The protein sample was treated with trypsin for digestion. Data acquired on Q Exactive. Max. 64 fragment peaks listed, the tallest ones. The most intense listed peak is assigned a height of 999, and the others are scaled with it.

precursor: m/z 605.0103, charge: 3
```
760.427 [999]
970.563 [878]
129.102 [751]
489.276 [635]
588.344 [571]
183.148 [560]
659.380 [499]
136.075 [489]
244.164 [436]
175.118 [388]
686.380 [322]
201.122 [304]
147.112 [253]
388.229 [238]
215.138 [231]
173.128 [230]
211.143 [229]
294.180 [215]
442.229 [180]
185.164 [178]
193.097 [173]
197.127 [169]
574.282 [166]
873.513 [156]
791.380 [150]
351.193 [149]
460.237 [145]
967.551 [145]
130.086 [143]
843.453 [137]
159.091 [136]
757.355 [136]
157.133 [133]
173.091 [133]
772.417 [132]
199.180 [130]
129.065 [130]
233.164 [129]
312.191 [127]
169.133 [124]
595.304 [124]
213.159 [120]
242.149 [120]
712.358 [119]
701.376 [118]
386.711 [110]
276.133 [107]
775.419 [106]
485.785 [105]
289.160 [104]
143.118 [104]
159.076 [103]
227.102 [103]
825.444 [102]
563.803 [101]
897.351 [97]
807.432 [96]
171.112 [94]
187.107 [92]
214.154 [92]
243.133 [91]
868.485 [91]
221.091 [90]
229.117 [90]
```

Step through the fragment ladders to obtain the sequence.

In neutral form, the 3+ precursor at m/z 605.0103 has a mass of 1812.009 Da.

y series, reading in from the C-terminus, initial value water plus a proton (19.018):
y1 175.118: +156.100 = R
y2 289.160: +114.042 = N
y3 388.229: +99.069 = V
y4 489.276: +101.047 = T
y5 588.344: +99.068 = V
y6 659.380: +71.036 = A
y7 760.427: +101.047 = T
y8 873.513: +113.086 = L/I
y9 970.563: +97.050 = P
The whole peptide (MH+) lies 842.45 above the last y ion, matching residues not identified by this step

b series | from N-terminus | start H+ (1.007):
b2 201.122: +200.115 = maybe L/I + S, or T + V; order not shown
b ion 460.237: +259.115 = maybe C(+57.02) + V, or M + Q; order not shown
b ion 701.376: +241.139 = maybe L/I + Q; order not shown
b ion 772.417: +71.041 = A
b ion 843.453: +71.036 = A

These steps get as far as <200.115><259.115><241.139>AAPLTAVTVNR, leaving the gaps open. Each L may be isoleucine.

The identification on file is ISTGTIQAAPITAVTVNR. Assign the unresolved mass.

IS accounts for the 200.115 gap (calc. 200.116).
TGT accounts for the 259.115 gap (calc. 259.117).
IQ accounts for the 241.139 gap (calc. 241.143).
Total: 1812.011 Da calculated, 1812.009 Da from the precursor.

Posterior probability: 99%
Labelled peaks:
- 143.118: int. AV-28
- 159.076: int. TG
- 171.112: int. AV
- 173.091: int. TA
- 173.128: a2
- 175.118: y1
- 183.148: int. PI-28
- 197.127: int. TI-18
- 201.122: b2
- 211.143: int. PI
- 214.154: int. IQ-28
- 215.138: int. TI
- 242.149: int. IQ
- 289.160: y2
- 294.180: int. PIT-18
- 312.191: int. PIT
- 388.229: y3
- 442.229: b5-18
- 460.237: b5
- 485.785: y9^2
- 489.276: y4
- 588.344: y5
- 659.380: y6
- 701.376: b7
- 760.427: y7
- 772.417: b8
- 825.444: b9-18
- 843.453: b9
- 873.513: y8
- 970.563: y9